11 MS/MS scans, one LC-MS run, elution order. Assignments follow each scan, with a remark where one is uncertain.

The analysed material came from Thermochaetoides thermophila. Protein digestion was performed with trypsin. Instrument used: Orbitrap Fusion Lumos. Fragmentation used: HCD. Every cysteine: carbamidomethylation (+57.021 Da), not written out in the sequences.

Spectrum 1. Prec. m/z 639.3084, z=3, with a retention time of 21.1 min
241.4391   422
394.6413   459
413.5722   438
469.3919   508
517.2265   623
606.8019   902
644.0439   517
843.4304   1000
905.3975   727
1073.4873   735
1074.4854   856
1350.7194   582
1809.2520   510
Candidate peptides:
* KLQNSNSAPASSGDEAPSR	0.60
Marked peaks: 905.3975 [y9] | 1073.4873 [y11] | 843.4304 [b8] | 1074.4854 [y11 isotope]

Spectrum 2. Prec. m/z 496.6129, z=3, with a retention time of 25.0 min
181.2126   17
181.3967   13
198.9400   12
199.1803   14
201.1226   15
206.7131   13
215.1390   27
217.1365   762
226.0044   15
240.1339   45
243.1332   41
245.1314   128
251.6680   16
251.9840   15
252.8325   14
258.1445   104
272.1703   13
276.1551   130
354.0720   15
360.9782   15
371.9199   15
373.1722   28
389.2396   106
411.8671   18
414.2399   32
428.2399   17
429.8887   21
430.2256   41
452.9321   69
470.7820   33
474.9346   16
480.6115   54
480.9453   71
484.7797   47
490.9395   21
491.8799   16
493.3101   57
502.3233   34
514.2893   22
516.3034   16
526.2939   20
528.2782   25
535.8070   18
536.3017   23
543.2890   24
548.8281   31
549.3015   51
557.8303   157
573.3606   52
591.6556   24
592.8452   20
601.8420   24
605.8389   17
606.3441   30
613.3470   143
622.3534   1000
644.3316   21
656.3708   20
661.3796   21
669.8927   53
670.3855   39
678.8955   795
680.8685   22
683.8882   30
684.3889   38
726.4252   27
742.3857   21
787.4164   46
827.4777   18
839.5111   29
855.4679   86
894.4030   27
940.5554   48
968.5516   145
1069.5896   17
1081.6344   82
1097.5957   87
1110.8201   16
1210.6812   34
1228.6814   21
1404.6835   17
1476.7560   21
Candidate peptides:
* MLEERKQAILEK	0.99
Chemical formula: C64H114N18O20S
Organism: Chaetomium thermophilum
Order not fixed by the main ion series: R5-K6, E11-K12
Marked peaks: 276.1551 [y2] | 389.2396 [y3] | 502.3233 [y4] | 251.6680 [y4++] | 573.3606 [y5] | 493.3101 [y8++] | 557.8303 [y9++] | 622.3534 [y10++] | 678.8955 [y11++] | 452.9321 [y11+++] | 245.1314 [b2] | 787.4164 [b6] | 258.1445 [y2-H2O] | 684.3889 [y6-NH3] | 548.8281 [y9-H2O++] | 613.3470 [y10-H2O++] | 669.8927 [y11-H2O++] | 670.3855 [y11-NH3++] | 217.1365 [a2] | 490.9395 [precursor-NH3+++] | 215.1390 [LE-CO internal] | 243.1332 [LE internal] | 528.2782 [LEER internal] | 543.2890 [EERK internal]

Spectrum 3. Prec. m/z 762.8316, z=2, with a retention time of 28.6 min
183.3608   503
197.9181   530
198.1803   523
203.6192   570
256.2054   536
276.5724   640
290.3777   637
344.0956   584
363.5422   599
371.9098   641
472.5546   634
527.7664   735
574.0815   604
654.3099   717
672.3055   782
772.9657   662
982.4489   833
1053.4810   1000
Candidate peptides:
* GDNNAADDTELYAR	0.60
Marked peaks: 982.4489 [y8] | 1053.4810 [y9]

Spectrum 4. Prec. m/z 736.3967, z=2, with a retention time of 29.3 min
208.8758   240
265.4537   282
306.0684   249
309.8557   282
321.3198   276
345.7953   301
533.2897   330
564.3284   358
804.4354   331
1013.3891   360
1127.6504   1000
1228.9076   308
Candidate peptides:
* [+42.0106]-SSQPLLQTSQGKR	0.60
Marked peaks: 804.4354 [y7] | 1127.6504 [y10] | 564.3284 [y10++]

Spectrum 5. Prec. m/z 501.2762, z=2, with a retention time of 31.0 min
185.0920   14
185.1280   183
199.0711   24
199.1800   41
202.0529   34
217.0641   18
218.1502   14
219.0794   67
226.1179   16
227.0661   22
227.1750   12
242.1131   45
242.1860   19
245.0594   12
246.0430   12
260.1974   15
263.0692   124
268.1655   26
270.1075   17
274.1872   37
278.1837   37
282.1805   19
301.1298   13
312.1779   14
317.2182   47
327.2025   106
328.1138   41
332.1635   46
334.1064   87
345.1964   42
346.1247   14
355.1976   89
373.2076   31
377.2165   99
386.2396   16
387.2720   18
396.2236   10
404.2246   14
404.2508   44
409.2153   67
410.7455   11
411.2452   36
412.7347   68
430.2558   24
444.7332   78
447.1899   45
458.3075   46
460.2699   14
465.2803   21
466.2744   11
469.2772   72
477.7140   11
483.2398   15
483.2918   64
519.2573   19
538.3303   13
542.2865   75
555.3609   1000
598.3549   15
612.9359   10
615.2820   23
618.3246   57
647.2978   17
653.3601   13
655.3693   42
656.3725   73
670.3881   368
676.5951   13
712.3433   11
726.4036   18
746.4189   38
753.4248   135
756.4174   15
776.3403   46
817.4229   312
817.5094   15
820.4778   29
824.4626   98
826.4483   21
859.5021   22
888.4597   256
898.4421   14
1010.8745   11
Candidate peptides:
* IAM[+15.9949]DPALVR	0.99
Chemical formula: C43H76N12O13S
Organism: Chaetomium thermophilum
Order not fixed by the main ion series: V8-R9
Marked peaks: 274.1872 [y2] | 387.2720 [y3] | 458.3075 [y4] | 555.3609 [y5] | 278.1837 [y5++] | 670.3881 [y6] | 817.4229 [y7] | 409.2153 [y7++] | 888.4597 [y8] | 444.7332 [y8++] | 185.1280 [b2] | 332.1635 [b3] | 447.1899 [b4] | 615.2820 [b6] | 538.3303 [y5-NH3] | 653.3601 [y6-NH3] | 753.4248 [y7-CH4SO] | 377.2165 [y7-CH4SO++] | 824.4626 [y8-CH4SO] | 412.7347 [y8-CH4SO++] | 268.1655 [b3-CH4SO] | 469.2772 [precursor-CH4SO++] | 219.0794 [AM[+15.9949] internal] | 263.0692 [M[+15.9949]D internal] | 282.1805 [PAL internal] | 334.1064 [AM[+15.9949]D internal]

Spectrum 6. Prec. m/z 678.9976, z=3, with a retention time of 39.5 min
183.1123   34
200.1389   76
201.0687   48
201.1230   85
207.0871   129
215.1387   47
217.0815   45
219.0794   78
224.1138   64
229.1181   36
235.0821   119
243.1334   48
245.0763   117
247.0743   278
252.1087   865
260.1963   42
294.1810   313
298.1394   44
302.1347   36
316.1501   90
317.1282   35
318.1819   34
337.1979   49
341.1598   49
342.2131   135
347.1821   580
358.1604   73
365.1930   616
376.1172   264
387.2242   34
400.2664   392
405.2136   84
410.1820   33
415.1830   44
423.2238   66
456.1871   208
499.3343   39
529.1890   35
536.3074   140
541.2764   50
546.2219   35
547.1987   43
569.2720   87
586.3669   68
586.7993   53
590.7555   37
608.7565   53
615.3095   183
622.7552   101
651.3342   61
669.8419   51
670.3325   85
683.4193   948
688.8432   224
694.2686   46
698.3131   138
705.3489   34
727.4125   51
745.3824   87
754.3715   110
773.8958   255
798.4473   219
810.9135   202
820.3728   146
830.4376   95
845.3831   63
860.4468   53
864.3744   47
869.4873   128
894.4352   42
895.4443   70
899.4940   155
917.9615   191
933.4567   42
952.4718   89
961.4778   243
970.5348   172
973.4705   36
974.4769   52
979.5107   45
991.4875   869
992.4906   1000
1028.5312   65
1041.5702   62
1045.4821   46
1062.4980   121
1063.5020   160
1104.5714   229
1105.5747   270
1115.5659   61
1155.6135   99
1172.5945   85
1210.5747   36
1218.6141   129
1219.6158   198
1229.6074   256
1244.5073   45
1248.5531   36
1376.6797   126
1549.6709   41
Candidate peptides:
* MDELGLFGGSETDPSVPKR	0.99
Chemical formula: C87H139N23O31S
Organism: Chaetomium thermophilum
Order not fixed by the main ion series: P17-R19
Marked peaks: 400.2664 [y3] | 499.3343 [y4] | 586.3669 [y5] | 683.4193 [y6] | 342.2131 [y6++] | 798.4473 [y7] | 899.4940 [y8] | 1028.5312 [y9] | 1115.5659 [y10] | 1172.5945 [y11] | 586.7993 [y11++] | 1229.6074 [y12] | 615.3095 [y12++] | 1376.6797 [y13] | 688.8432 [y13++] | 745.3824 [y14++] | 773.8958 [y15++] | 830.4376 [y16++] | 952.4718 [y18++] | 247.0743 [b2] | 376.1172 [b3] | 546.2219 [b5] | 845.3831 [b8-H2O] | 219.0794 [a2] | 318.1819 [GLF internal] | 358.1604 [DEL internal] | 415.1830 [DELG internal]
Another precursor seems to contribute: HNIPGWDIEFK/2 at m/z 678.34, with 252.1087 [b2] | 294.1810 [y2] | 365.1930 [b3] | 423.2238 [y3] | 536.3074 [y4] | 651.3342 [y5] | 705.3489 [b6] | 820.3728 [b7] | 894.4352 [y7] | 933.4567 [b8] | 991.4875 [y8] | 1062.4980 [b9] | 1104.5714 [y9] | 1218.6141 [y10]

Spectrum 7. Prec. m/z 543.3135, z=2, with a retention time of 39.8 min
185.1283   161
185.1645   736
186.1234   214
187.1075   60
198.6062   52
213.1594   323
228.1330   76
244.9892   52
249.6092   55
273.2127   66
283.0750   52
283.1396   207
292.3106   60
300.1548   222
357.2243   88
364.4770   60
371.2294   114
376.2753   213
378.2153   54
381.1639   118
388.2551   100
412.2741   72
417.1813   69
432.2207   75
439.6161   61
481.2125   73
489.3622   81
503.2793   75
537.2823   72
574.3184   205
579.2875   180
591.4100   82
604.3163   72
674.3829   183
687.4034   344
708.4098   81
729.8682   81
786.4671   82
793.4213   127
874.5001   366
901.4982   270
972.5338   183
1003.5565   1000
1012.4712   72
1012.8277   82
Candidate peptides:
* LADVLADAGLK	0.99
Chemical formula: C48H84N12O16
Organism: Chaetomium thermophilum
Order not fixed by the main ion series: A8-K11
Marked peaks: 388.2551 [y4] | 503.2793 [y5] | 574.3184 [y6] | 687.4034 [y7] | 786.4671 [y8] | 901.4982 [y9] | 972.5338 [y10] | 185.1283 [b2] | 300.1548 [b3] | 371.2294 [y4-NH3]

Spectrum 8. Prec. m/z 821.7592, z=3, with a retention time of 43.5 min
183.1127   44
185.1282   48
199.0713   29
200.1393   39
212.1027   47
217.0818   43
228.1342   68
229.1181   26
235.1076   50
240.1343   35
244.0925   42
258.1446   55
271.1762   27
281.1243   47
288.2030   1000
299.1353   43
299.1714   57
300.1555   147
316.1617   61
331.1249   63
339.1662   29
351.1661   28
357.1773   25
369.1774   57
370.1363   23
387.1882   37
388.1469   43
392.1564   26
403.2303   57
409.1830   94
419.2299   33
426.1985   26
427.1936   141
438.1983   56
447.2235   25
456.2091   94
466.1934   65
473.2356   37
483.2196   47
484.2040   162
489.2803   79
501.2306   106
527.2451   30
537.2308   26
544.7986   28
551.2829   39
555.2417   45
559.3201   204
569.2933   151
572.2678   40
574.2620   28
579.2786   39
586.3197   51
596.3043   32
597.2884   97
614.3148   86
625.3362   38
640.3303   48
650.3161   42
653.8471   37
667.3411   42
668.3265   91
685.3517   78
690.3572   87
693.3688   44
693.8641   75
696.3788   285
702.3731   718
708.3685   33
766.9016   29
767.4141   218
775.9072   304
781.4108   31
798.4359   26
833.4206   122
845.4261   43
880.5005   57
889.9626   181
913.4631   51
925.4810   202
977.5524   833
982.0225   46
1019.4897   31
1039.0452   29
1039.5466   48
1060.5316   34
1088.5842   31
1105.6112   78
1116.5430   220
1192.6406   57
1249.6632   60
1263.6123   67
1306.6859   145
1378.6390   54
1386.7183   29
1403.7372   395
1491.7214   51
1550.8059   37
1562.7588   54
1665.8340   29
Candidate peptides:
* LGSENLALDFPGGSQPLAHGVDIR	0.99
Chemical formula: C108H171N31O35
Organism: Chaetomium thermophilum
Order not fixed by the main ion series: L1-S3, G20-V21, I23-R24
Marked peaks: 288.2030 [y2] | 403.2303 [y3] | 559.3201 [y5] | 696.3788 [y6] | 767.4141 [y7] | 880.5005 [y8] | 977.5524 [y9] | 489.2803 [y9++] | 1105.6112 [y10] | 1192.6406 [y11] | 1249.6632 [y12] | 625.3362 [y12++] | 1306.6859 [y13] | 653.8471 [y13++] | 1403.7372 [y14] | 702.3731 [y14++] | 1550.8059 [y15] | 775.9072 [y15++] | 1665.8340 [y16] | 833.4206 [y16++] | 889.9626 [y17++] | 925.4810 [y18++] | 982.0225 [y19++] | 1039.0452 [y20++] | 258.1446 [b3] | 387.1882 [b4] | 501.2306 [b5] | 614.3148 [b6] | 685.3517 [b7] | 798.4359 [b8] | 913.4631 [b9] | 1060.5316 [b10] | 271.1762 [y2-NH3] | 1088.5842 [y10-NH3] | 544.7986 [y10-NH3++] | 1386.7183 [y14-NH3] | 693.3688 [y14-H2O++] | 693.8641 [y14-NH3++] | 766.9016 [y15-H2O++] | 240.1343 [b3-H2O] | 369.1774 [b4-H2O] | 483.2196 [b5-H2O] | 484.2040 [b5-NH3] | 596.3043 [b6-H2O] | 597.2884 [b6-NH3] | 667.3411 [b7-H2O] | 668.3265 [b7-NH3] | 781.4108 [b8-NH3] | 473.2356 [a5] | 586.3197 [a6] | 185.1282 [LA internal] | 199.0713 [SE-H2O internal] | 200.1393 [NL-CO internal] | 212.1027 [PGG internal] | 217.0818 [SE internal] | 228.1342 [NL internal] | 229.1181 [LD internal] | 244.0925 [EN internal] | 299.1353 [PGGS internal] | 299.1714 [NLA internal] | 300.1555 [ALD internal] | 331.1249 [SEN internal] | 339.1662 [ENL-H2O internal] | 357.1773 [ENL internal] | 388.1469 [GSEN internal] | 409.1830 [HGVD internal] | 427.1936 [PGGSQ internal] | 447.2235 [ALDF internal] | 1039.5466 [y20++ isotope]

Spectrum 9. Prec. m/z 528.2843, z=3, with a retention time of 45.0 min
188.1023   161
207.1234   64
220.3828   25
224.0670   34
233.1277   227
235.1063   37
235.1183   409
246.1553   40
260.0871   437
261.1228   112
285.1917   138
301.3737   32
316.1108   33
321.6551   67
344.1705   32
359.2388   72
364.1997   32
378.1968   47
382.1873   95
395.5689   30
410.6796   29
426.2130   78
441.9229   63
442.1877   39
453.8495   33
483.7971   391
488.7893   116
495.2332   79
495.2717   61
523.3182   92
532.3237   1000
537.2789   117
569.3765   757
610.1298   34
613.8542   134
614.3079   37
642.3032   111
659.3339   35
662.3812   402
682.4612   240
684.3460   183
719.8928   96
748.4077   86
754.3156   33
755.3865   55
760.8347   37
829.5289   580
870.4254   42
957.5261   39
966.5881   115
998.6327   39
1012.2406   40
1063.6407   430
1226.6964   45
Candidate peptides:
* SGDPYPHFLPLLAR	0.99
Chemical formula: C75H111N19O19
Organism: Chaetomium thermophilum
Order not fixed by the main ion series: P10-L11, A13-R14
Marked peaks: 246.1553 [y2] | 359.2388 [y3] | 569.3765 [y5] | 285.1917 [y5++] | 682.4612 [y6] | 829.5289 [y7] | 966.5881 [y8] | 483.7971 [y8++] | 1063.6407 [y9] | 532.3237 [y9++] | 1226.6964 [y10] | 613.8542 [y10++] | 662.3812 [y11++] | 441.9229 [y11+++] | 719.8928 [y12++] | 748.4077 [y13++] | 260.0871 [b3] | 754.3156 [b7] | 442.1877 [b8-H2O++] | 207.1234 [PH-CO internal] | 233.1277 [PY-CO internal] | 235.1183 [PH internal] | 261.1228 [PY internal] | 382.1873 [PHF internal] | 495.2332 [PYPH internal] | 495.2717 [PHFL internal] | 642.3032 [PYPHF internal] | 755.3865 [PYPHFL internal]

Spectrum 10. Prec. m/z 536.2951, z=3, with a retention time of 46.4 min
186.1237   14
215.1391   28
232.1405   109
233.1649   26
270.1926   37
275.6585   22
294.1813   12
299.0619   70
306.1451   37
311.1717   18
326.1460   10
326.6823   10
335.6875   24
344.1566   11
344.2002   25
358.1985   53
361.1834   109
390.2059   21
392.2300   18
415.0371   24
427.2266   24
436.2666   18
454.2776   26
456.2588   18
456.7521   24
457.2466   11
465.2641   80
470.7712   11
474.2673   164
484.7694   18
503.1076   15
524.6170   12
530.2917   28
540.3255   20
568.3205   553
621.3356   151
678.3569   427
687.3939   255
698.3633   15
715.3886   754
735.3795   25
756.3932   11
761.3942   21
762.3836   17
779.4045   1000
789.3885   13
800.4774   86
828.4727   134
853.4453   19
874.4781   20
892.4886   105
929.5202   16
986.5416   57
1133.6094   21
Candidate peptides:
* RLPSNFITGFLEGR	0.99
Chemical formula: C73H115N21O20
Organism: Chaetomium thermophilum
Order not fixed by the main ion series: R1-L2, P3-S4, G13-R14
Marked peaks: 232.1405 [y2] | 361.1834 [y3] | 474.2673 [y4] | 621.3356 [y5] | 311.1717 [y5++] | 678.3569 [y6] | 779.4045 [y7] | 390.2059 [y7++] | 892.4886 [y8] | 270.1926 [b2] | 454.2776 [b4] | 568.3205 [b5] | 715.3886 [b6] | 358.1985 [b6++] | 828.4727 [b7] | 929.5202 [b8] | 465.2641 [b8++] | 986.5416 [b9] | 1133.6094 [b10] | 344.1566 [y3-NH3] | 456.2588 [y4-H2O] | 761.3942 [y7-H2O] | 762.3836 [y7-NH3] | 874.4781 [y8-H2O] | 436.2666 [b4-H2O] | 275.6585 [b5-H2O++] | 698.3633 [b6-NH3] | 456.7521 [b8-NH3++] | 484.7694 [b9-H2O++] | 540.3255 [a5] | 687.3939 [a6] | 800.4774 [a7] | 530.2917 [precursor-H2O+++] | 215.1391 [IT internal] | 306.1451 [TGF internal]

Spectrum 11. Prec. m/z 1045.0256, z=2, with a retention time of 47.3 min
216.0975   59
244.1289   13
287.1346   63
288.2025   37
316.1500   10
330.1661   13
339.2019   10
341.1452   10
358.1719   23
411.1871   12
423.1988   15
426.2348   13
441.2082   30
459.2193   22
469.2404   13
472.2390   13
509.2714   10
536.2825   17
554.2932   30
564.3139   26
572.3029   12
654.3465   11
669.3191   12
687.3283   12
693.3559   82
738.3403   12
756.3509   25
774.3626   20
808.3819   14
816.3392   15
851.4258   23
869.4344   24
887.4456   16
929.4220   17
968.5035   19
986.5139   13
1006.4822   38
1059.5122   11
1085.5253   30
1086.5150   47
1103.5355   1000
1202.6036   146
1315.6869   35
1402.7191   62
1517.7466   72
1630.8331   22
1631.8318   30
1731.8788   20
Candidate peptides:
* SQAATLDSLVPPTDEFELR	0.99
Chemical formula: C91H145N23O33
Organism: Chaetomium thermophilum
Order not fixed by the main ion series: S1-Q2, P12-T13, F16-E17, L18-R19
Marked peaks: 288.2025 [y2] | 564.3139 [y4] | 693.3559 [y5] | 808.3819 [y6] | 1006.4822 [y8] | 1103.5355 [y9] | 1202.6036 [y10] | 1315.6869 [y11] | 1402.7191 [y12] | 1517.7466 [y13] | 1630.8331 [y14] | 1731.8788 [y15] | 216.0975 [b2] | 287.1346 [b3] | 358.1719 [b4] | 459.2193 [b5] | 572.3029 [b6] | 687.3283 [b7] | 774.3626 [b8] | 887.4456 [b9] | 986.5139 [b10] | 1085.5253 [y9-H2O] | 1086.5150 [y9-NH3] | 341.1452 [b4-NH3] | 441.2082 [b5-H2O] | 554.2932 [b6-H2O] | 669.3191 [b7-H2O] | 756.3509 [b8-H2O] | 869.4344 [b9-H2O] | 968.5035 [b10-H2O] | 244.1289 [AAT internal] | 316.1500 [LDS internal] | 330.1661 [TLD internal] | 411.1871 [PPTD internal] | 1631.8318 [y14 isotope]